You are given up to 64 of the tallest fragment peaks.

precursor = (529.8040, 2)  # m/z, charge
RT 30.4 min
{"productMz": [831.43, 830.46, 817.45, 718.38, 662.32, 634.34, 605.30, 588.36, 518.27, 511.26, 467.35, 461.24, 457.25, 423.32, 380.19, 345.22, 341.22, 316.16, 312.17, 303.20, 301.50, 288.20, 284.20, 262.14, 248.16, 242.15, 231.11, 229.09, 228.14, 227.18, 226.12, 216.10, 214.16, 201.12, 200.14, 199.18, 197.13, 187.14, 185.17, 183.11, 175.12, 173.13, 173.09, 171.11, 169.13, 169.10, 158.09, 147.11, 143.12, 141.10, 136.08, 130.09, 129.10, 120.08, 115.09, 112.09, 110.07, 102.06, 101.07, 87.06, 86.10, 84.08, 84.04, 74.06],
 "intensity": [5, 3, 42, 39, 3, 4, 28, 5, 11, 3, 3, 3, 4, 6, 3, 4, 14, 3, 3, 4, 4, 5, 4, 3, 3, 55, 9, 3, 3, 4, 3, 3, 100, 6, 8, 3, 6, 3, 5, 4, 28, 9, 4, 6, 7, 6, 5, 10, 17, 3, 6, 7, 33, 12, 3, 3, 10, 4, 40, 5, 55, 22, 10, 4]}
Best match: [Carbamidomethyl]-ALVLSGGAGTR (0.65)
Observed mass: 1057.593 Da
Labelled peaks: 175.12 is y1 +R, 461.24 is y5, 518.27 is y6 +G, 605.30 is y7 +S, 718.38 is y8 +L, 817.45 is y9 +V, 242.15 is b2 +[Carbamidomethyl]-AL, 341.22 is b3 +V, 158.09 is y1-NH3, 316.16 is y3-NH3, 101.07 is a1, 214.16 is a2, 173.13 is internal LS-CO, 183.11 is internal LS-H2O, 201.12 is internal LS, 74.06 is immonium T, 86.10 is immonium L/I, 112.09 is immonium R-NH3

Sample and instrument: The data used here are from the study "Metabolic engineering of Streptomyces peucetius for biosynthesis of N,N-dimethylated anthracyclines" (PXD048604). Material from Streptomyces peucetius subsp. caesius was analysed. The protease used was trypsin. Instrument and fragmentation method: Q Exactive HF, HCD.